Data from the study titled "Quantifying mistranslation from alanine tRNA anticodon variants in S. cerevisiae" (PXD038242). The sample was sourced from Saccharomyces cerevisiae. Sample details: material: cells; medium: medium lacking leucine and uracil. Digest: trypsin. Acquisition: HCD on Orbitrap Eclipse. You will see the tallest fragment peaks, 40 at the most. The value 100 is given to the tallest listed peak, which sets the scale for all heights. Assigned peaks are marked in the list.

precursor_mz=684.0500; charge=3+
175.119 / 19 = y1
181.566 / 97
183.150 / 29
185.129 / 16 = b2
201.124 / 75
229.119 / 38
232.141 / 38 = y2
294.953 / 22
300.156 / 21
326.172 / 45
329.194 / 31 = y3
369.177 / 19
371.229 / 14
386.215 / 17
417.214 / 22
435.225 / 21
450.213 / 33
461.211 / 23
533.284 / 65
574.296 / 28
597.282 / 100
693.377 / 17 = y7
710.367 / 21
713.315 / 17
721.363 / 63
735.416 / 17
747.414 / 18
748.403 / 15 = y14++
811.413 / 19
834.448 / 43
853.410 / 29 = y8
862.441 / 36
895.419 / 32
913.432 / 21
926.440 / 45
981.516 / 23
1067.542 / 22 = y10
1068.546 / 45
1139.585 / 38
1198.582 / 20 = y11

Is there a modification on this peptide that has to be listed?
Yes, the peptide is modified: acetylation on K5 and carbamidomethylation on C12.

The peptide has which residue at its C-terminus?
Arginine [R].

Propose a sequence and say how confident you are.
IAISK(+42.01)LALMTLC(+57.02)GGIHPGR, 0.99

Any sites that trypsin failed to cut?
The peptide contains none.

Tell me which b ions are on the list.
b2.